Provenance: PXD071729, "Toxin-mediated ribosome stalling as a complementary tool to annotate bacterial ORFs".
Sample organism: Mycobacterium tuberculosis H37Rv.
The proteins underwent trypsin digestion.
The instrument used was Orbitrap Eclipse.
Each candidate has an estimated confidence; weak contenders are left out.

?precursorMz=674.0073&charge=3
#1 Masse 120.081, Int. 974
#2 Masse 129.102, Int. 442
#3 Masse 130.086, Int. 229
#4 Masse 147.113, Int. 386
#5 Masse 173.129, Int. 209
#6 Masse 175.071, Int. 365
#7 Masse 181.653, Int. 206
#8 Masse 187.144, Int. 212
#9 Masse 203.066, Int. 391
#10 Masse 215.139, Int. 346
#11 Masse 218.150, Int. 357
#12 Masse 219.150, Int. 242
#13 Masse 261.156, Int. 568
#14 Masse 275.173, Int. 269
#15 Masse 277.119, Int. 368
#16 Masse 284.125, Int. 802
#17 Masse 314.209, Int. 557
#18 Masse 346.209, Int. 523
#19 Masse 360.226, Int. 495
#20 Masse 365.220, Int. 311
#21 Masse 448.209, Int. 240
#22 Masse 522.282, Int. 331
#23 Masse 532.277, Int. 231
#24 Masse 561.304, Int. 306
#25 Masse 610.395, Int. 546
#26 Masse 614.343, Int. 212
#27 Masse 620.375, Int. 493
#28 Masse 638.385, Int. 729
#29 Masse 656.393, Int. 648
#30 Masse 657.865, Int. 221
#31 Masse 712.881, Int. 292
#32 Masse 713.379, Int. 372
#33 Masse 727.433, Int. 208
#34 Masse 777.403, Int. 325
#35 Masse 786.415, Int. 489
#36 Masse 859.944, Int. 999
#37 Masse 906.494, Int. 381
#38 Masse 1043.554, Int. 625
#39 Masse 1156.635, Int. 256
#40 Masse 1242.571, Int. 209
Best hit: DSVFEQSALHDLEALFAK - 0.99
Modifications: none; Elemental formula: C91H138N22O30; Theoretical neutral mass: 2018.9949 Da; Intensity explained: 57%; Bonds covered: 12 of 17; Order not fixed by the main ion series: D1-S2, E5-Q6, D11-E13, A14-L15
Interpreted peaks: 147.113 y1 | 218.150 y2 | 365.220 y3 | 275.173 y5^2 | 906.494 y8 | 1043.554 y9 | 522.282 y9^2 | 1156.635 y10 | 614.343 y11^2 | 657.865 y12^2 | 786.415 y14^2 | 859.944 y15^2 | 203.066 b2 | 129.102 y1-H2O | 130.086 y1-NH3 | 712.881 y13-H2O^2 | 713.379 y13-NH3^2 | 777.403 y14-H2O^2 | 284.125 b3-H2O | 175.071 a2 | 277.119 internal FE | 120.081 Imm-F